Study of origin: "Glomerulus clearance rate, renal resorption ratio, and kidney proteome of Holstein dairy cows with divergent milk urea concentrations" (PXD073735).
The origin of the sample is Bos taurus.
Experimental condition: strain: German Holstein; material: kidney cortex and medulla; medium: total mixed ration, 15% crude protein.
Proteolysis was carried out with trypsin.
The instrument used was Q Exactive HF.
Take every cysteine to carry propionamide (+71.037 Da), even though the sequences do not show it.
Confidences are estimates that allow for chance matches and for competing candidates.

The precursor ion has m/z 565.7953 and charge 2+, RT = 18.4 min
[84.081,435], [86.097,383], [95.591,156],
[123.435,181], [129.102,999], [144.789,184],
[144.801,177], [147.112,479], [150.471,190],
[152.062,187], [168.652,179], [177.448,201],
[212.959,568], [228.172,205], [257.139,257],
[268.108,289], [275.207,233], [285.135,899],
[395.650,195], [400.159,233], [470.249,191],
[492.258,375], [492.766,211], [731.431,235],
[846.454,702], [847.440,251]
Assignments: 84.081 imm. K-NH3; 86.097 imm. L/I; 129.102 y1-H2O+; 147.112 y1+; 228.172 int. VK; 257.139 a2+; 275.207 y2+; 285.135 b2+; 400.159 b3+; 492.258 y8++; 731.431 y6+; 846.454 y7+
Top candidate: FHDIEDVKK
How sure: 99%
Mods: none
Error: -0.6 ppm
Share of listed intensity explained: 63%
Cleavages seen: 5 of 8
Species: Bos taurus
Neutral mass: 1129.576 Da